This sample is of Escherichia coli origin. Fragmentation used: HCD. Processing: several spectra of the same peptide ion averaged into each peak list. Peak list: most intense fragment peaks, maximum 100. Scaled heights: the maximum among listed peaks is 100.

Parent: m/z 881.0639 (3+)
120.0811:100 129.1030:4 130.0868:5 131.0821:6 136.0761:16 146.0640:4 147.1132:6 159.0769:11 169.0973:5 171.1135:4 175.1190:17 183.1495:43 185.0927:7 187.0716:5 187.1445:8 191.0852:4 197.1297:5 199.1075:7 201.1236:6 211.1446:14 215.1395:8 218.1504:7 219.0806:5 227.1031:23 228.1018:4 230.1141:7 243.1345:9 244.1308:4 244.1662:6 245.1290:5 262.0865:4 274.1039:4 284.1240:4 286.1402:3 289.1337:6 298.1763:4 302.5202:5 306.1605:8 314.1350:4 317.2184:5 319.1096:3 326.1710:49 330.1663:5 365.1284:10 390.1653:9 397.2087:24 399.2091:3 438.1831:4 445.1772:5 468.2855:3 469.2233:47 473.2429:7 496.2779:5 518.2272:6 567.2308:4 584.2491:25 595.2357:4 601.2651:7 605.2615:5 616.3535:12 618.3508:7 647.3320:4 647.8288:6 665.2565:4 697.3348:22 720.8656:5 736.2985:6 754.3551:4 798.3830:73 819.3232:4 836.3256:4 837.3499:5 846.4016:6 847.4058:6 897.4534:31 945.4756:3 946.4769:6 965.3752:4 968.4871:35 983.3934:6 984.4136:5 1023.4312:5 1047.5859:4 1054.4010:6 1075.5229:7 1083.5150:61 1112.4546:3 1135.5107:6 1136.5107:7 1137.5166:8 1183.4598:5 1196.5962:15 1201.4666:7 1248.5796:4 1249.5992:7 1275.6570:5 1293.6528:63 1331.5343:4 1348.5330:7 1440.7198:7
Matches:
1. MSPEYGATC[Carbamidomethyl]GFFPIDAVTLDYMR	very strong
Mods: carbamidomethylation on C9; Theoretical neutral mass: 2640.1699 Da; Matched intensity: 80%
Fragment annotation:
immonium F 120.0811
immonium Y 136.0761
DA-CO internal 159.0769
AV internal 171.1135
y1 175.1190
PI-CO internal 183.1495
SP internal 185.0927
DA internal 187.0716
TL-CO internal 187.1445
a2 191.0852
TL-H2O internal 197.1297
PE-CO internal 199.1075
VT internal 201.1236
PI internal 211.1446
TL internal 215.1395
b2 219.0806
PE internal 227.1031
GAT internal 230.1141
FP internal 245.1290
TC[Carbamidomethyl] internal 262.0865
DAV internal 286.1402
y2-NH3 289.1337
y2 306.1605
SPE internal 314.1350
TC[Carbamidomethyl]G internal 319.1096
PID internal 326.1710
TLD internal 330.1663
C[Carbamidomethyl]GF internal 365.1284
PEY internal 390.1653
PIDA internal 397.2087
b4 445.1772
y3 469.2233
FPID internal 473.2429
PIDAV internal 496.2779
PEYGA internal 518.2272
y4-NH3 567.2308
y4 584.2491
y11(2+) 647.3320
y11(2+) M+1 647.8288
b6 665.2565
y5 697.3348
y12(2+) 720.8656
b7 736.2985
y6 798.3830
b8 837.3499
y7 897.4534
y8 968.4871
b10 1054.4010
y9 1083.5150
b11-H2O 1183.4598
y10 1196.5962
b11 1201.4666
y11-H2O 1275.6570
y11 1293.6528
b12 1348.5330
y12 1440.7198